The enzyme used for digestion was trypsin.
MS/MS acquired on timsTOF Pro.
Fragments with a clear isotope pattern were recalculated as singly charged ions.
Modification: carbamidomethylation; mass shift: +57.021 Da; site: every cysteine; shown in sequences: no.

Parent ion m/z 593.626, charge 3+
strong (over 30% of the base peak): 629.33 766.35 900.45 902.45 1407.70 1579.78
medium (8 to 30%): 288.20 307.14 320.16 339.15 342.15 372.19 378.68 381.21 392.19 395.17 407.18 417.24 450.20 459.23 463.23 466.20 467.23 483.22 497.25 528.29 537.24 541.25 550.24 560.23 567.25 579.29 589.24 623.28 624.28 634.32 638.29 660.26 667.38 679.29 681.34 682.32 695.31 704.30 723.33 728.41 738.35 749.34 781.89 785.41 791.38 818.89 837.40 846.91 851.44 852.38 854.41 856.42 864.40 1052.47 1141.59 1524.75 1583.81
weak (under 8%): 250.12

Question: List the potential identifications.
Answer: AQTAHEGALN[Deamidated]GVTFYAK [99%]

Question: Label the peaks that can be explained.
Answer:
381.21 → y(3)
528.29 → y(4)
629.33 → y(5)
728.41 → y(6)
785.41 → y(7)
900.45 → y(8)
1141.59 → y(11)
1407.70 → y(13)
1579.78 → y(15)
854.41 → y(16) 2+
372.19 → b(4)
638.29 → b(6)
695.31 → b(7)
766.35 → b(8)
781.89 → y(15)-NH3 2+
339.15 → b(7)-H2O 2+
749.34 → b(8)-NH3
738.35 → a(8)
395.17 → AHEG internal

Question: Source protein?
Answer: Lanosterol synthase (Lss, Q8BLN5), residues 71 to 87.

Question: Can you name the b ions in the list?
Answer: b4, b6, b7 and b8.

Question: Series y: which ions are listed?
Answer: y3, y4, y5, y6, y7, y8, y11, y13, y15 and y16.

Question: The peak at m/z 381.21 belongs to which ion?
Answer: m/z: 381.21 | Ion: y(3) | Description: the last 3 residues (YAK), charge 1+